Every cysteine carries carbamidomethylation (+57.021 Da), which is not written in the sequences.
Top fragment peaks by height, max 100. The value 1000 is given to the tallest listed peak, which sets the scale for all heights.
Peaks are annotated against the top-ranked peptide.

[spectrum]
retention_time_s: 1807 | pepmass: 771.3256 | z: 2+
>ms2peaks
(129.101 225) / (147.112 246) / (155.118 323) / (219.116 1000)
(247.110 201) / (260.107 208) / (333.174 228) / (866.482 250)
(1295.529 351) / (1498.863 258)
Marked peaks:
  147.112 y1 +K
  1295.529 y12
  247.110 b2 +M(+15.99)V
  129.101 y1-18
  219.116 a2
Match: M(+15.99)VAAAPCAMDMTEK - 60%

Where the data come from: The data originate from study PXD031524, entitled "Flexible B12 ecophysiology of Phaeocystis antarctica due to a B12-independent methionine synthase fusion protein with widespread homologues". The sample under study is from Phaeocystis antarctica. Protein digestion was performed with trypsin. Data were collected on Q Exactive.